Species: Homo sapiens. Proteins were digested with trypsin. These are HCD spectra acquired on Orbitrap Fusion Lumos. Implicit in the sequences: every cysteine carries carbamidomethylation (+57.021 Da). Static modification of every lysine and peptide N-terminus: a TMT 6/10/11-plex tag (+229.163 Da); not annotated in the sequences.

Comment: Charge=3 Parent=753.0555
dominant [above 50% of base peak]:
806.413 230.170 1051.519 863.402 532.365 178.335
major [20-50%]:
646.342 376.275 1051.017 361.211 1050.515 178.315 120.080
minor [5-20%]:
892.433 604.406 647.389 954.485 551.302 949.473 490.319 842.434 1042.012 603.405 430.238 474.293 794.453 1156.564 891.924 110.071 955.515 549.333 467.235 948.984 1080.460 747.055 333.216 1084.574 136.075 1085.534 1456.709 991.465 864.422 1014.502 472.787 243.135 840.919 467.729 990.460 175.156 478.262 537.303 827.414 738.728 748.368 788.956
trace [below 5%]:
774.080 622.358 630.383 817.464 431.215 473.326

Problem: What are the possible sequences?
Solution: MLGN(deam)GRLEAMCFDGVK (0.99)

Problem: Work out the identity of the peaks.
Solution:
Imm-F: 120.080
intact tag: 230.170
int LE: 243.135
a1: 333.216
b1: 361.211
y1: 376.275
b6++: 430.238
b2: 474.293
b7-NH3++: 478.262
y3: 532.365
b8++: 551.302
b4: 646.342
y4: 647.389
parent-H2O+++: 747.055
y5: 794.453
y12++: 806.413
b6-NH3: 842.434
b13++: 863.402
b14++: 891.924
y14++: 892.433
y15++: 948.984
y6: 954.485
b7-NH3: 955.515
b8-NH3: 1084.574
y7: 1085.534
y8: 1156.564

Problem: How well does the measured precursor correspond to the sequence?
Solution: theoretical_mz=753.0563; error=-1.1 ppm.

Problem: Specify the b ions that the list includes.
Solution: b1, b2, b4, b6, b8, b13 and b14.